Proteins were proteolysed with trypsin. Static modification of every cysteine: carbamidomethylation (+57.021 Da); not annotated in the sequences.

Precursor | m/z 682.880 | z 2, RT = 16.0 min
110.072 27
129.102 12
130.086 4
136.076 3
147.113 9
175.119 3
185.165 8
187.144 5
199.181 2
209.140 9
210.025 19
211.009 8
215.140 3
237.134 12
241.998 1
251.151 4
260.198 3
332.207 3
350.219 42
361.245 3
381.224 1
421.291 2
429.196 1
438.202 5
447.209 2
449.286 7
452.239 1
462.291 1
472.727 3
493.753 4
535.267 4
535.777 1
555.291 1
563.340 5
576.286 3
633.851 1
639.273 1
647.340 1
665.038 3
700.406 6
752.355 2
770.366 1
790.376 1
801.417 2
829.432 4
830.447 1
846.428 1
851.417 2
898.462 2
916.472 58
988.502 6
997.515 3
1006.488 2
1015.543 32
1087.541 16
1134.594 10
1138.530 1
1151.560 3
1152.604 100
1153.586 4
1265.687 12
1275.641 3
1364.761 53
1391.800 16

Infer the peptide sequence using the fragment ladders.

The precursor is at m/z 682.880, its charge is 2+, and its neutral mass is 1363.745 Da.

y series, reading in from the C-terminus, initial value water plus a proton (19.018):
y1 147.113: +128.095 = K
y2 260.198: +113.085 = L/I
y3 361.245: +101.047 = T
y4 462.291: +101.046 = T
y5 563.340: +101.049 = T
y6 700.406: +137.066 = H
y7 829.432: +129.026 = E
y8 916.472: +87.040 = S
y9 1015.543: +99.071 = V
y10 1152.604: +137.061 = H
y11 1265.687: +113.083 = L/I
MH+ - last y ion: 99.07 = V

b ladder from the N-terminus, baseline proton = 1.007:
b? 350.219: +349.212 = residues left unassigned
b? 449.286: +99.067 = V

The assignment is VLHVSEHTTTIK, and calculation gives its mass as 1363.746 Da. Telling L from I takes more than these masses.

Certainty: confident, 99%
Interpreted peaks: 147.11 is y1, 260.20 is y2, 361.25 is y3, 462.29 is y4, 563.34 is y5, 700.41 is y6, 829.43 is y7, 916.47 is y8, 1015.54 is y9, 1152.60 is y10, 1265.69 is y11, 350.22 is b3, 449.29 is b4, 452.24 is b8^2+, 129.10 is y1-18, 130.09 is y1-17, 898.46 is y8-18, 1134.59 is y10-18, 332.21 is b3-18, 493.75 is b9-18^2+, 1087.54 is b10-18, 185.17 is a2, 421.29 is a4, 1364.76 is prec, 187.14 is int. TI-28, 209.14 is int. HV-28, 215.14 is int. TI, 237.13 is int. HV, 251.15 is int. LH, 110.07 is immonium H